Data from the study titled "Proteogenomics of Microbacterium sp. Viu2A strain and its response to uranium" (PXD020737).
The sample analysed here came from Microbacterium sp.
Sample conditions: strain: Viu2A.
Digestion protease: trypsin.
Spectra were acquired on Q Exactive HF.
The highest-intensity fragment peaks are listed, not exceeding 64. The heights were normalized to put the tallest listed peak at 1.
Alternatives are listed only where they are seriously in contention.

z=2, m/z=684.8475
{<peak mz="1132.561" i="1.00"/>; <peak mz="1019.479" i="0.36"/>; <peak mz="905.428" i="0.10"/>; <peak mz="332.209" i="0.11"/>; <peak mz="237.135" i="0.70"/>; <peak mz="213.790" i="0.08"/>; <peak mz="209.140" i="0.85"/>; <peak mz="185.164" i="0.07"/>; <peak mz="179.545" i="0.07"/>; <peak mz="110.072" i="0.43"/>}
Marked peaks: y9 (905.428), y10 (1019.479), y11 (1132.561), b2 (237.135), b3-H2O (332.209), a2 (209.140), H immonium (110.072)
Hits:
- HVINGTETAEAAR | 0.90
Monoisotopic mass: 1367.6793 Da
Intensity explained: 94%
Bonds covered: 3 of 12
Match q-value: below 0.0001
Neutral mass: 1367.680 Da